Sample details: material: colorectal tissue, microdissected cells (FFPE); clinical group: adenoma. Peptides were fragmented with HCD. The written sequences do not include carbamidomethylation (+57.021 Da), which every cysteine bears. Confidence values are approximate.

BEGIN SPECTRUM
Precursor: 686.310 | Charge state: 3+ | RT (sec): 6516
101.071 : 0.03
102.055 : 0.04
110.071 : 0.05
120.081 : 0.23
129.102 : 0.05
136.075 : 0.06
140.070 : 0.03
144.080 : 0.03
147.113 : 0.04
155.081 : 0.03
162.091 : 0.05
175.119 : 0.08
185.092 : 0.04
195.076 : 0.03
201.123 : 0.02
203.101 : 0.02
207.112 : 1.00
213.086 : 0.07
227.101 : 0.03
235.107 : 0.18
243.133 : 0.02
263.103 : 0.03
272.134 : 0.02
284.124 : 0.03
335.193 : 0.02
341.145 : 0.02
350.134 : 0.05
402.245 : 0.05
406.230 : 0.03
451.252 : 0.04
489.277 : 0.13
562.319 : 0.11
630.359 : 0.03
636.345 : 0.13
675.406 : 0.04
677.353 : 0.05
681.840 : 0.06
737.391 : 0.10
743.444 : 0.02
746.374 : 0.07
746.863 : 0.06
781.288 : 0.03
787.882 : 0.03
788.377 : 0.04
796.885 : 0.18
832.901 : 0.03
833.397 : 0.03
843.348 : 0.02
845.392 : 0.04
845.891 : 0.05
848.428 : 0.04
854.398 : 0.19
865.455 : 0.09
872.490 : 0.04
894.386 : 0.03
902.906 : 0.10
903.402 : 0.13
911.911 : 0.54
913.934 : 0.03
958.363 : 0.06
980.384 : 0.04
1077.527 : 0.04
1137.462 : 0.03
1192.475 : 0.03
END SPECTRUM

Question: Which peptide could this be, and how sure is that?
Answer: SFDDTEREPDQTFSLNR (0.99)

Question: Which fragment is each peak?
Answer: {"101.07": "imm(Q)", "102.06": "imm(E)", "120.08": "imm(F)", "175.12": "y1", "185.09": "internal-PD-CO", "201.12": "internal-SL", "207.11": "a2", "213.09": "internal-PD", "227.10": "internal-EP", "235.11": "b2", "263.10": "internal-FD", "272.13": "y2-NH3", "341.15": "internal-PDQ", "350.13": "b3", "402.25": "y3", "489.28": "y4", "636.35": "y5", "681.84": "y11(2+)", "737.39": "y6", "787.88": "y13-H2O(2+)", "788.38": "y13-NH3(2+)", "796.89": "y13(2+)", "845.39": "y14-H2O(2+)", "845.89": "y14-NH3(2+)", "848.43": "y7-NH3", "854.40": "y14(2+)", "865.46": "y7", "902.91": "y15-H2O(2+)", "903.40": "y15-NH3(2+)", "911.91": "y15(2+)", "1077.53": "y9", "1192.48": "b10"}

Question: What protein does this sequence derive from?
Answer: PITH domain-containing protein 1 (PITHD1, Q9GZP4), residues 115 to 131.

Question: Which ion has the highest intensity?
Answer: The ion a2 gives the peak at m/z 207.112; it corresponds to the first 2 residues (SF), charge 1+, minus CO.

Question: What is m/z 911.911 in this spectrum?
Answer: You are looking at y15(2+) at m/z 911.911, which corresponds to the last 15 residues (DDTEREPDQTFSLNR), charge 2+.

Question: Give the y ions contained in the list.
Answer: y1, y3, y4, y5, y6, y7, y9, y11, y13, y14 and y15.